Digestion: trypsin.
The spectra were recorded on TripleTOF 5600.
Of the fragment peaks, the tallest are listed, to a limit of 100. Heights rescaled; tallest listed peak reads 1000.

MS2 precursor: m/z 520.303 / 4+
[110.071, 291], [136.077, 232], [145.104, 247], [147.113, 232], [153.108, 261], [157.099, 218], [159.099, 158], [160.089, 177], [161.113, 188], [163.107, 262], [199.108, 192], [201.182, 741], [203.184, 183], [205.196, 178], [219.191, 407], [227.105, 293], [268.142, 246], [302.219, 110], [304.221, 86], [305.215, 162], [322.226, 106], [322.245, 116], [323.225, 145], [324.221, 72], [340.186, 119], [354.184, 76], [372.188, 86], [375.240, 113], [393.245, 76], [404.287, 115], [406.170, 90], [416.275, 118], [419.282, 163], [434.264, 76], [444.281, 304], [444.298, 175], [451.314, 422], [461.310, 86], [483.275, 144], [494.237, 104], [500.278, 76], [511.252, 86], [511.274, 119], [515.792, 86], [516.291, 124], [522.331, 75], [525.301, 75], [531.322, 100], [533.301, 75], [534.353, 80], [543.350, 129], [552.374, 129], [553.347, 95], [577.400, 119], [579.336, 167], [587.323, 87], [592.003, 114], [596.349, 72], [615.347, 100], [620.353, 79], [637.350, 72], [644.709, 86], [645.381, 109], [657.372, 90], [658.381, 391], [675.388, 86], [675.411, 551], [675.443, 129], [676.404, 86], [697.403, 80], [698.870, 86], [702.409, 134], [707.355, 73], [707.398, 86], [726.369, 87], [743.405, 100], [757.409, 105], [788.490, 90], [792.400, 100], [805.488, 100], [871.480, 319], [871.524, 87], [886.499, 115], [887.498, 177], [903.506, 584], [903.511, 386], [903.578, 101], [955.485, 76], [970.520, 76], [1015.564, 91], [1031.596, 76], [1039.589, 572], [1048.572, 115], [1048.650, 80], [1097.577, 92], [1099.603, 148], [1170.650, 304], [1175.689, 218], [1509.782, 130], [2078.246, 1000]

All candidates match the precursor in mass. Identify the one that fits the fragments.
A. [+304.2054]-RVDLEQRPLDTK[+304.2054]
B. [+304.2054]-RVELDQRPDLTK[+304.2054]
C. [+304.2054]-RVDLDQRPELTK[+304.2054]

C, namely [+304.2054]-RVDLDQRPELTK[+304.2054].

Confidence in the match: 99%
Annotated peaks: 451.314 is y(1) | 552.374 is y(2) | 1175.689 is y(7) | 702.409 is y(9)^2 | 461.310 is b(1) | 675.411 is b(3) | 788.490 is b(4) | 903.511 is b(5) | 1031.596 is b(6) | 516.291 is b(6)^2 | 707.398 is b(9)^2 | 534.353 is y(2)-H2O | 324.221 is y(3)-H2O^2 | 579.336 is y(7)-H2O^2 | 637.350 is y(8)-NH3^2 | 543.350 is b(2)-NH3 | 658.381 is b(3)-NH3 | 886.499 is b(5)-NH3 | 1170.650 is b(7)-NH3 | 698.870 is b(9)-NH3^2 | 1509.782 is b(10)-NH3 | 515.792 is prec-H2O^4 | 340.186 is internal PEL | 305.215 is cleaved tag | 676.404 is b(3) 13C